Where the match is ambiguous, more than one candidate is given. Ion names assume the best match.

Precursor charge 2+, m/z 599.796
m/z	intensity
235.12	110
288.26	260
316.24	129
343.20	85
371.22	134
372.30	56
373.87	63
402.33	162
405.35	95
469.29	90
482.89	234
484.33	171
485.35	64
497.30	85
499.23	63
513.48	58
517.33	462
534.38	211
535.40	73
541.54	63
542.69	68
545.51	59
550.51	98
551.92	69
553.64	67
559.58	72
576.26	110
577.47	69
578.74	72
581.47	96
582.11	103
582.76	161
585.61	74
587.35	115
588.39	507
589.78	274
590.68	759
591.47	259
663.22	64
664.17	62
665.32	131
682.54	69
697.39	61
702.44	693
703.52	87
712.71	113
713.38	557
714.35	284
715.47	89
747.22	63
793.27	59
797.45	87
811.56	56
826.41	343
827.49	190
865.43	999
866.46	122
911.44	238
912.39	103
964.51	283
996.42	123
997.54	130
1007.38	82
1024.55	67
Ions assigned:
288.26,y2
402.33,y3
517.33,y4
588.39,y5
702.44,y6
865.43,y7
964.51,y8
482.89,y8++
235.12,b2
497.30,b4
797.45,b7
911.44,b8
1024.55,b9
499.23,y4-H2O
316.24,b3-H2O
665.32,b6-NH3
469.29,a4
590.68,prec-H2O++
703.52,y6 isotope
866.46,y7 isotope
912.39,b8 isotope
Candidate peptides:
* FSVYNADNIR	almost certain, 99%
Calculated mass: 1197.5778 Da | Share of listed intensity explained: 52% | Bonds covered: 8 of 9 | Measured neutral mass: 1197.577 Da | Residues the ladder does not order: F1-S2

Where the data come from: The study covers Bathymodiolus thermophilus and Bathymodiolus azoricus. Experimental condition: material: gill tissue. Protease for the digest: trypsin. MS2 resolution: low (0.5 m/z tolerance).